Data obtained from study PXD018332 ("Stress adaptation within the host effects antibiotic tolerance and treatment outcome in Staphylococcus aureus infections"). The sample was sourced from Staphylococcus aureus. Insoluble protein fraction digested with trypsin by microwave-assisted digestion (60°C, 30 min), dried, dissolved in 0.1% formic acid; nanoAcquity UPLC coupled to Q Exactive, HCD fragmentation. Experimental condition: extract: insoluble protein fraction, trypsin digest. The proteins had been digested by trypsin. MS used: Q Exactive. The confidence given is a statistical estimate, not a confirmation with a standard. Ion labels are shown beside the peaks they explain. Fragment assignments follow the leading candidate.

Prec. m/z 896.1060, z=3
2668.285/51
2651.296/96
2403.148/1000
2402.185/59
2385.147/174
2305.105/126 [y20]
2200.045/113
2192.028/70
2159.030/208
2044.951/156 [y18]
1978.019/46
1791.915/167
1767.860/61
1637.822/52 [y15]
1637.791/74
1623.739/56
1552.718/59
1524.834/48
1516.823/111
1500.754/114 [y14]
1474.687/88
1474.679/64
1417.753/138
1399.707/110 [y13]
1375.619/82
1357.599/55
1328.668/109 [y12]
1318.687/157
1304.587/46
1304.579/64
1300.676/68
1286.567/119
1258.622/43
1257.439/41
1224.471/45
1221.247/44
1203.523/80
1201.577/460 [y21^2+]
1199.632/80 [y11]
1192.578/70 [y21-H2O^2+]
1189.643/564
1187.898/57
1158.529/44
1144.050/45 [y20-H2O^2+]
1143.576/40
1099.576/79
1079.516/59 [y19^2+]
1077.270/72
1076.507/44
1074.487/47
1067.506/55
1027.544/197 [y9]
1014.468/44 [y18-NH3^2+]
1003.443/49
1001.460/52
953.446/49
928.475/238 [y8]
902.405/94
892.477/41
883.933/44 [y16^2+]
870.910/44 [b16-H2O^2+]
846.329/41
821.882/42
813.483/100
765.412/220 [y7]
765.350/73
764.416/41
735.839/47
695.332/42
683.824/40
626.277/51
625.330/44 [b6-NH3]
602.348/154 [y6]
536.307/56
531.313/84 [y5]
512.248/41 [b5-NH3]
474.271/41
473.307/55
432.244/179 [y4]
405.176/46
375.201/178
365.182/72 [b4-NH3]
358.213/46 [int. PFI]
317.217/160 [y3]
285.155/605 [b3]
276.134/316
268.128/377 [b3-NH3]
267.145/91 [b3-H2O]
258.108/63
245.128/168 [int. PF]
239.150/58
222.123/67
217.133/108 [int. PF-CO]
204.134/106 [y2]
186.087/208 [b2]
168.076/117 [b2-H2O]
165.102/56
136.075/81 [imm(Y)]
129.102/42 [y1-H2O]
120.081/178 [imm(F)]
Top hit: QGVPFIYDEHTAETAVYYAVDLGK (very high)
Formula: C124H180N28O39
Precursor mass error: -0.0 ppm
Share of listed intensity explained: 45%
Bonds covered: 19 of 23
Organism: Staphylococcus aureus
Neutral mass: 2685.296 Da
Residues the ladder does not order: Q1-G2, Y7-D8, T14-A15, G23-K24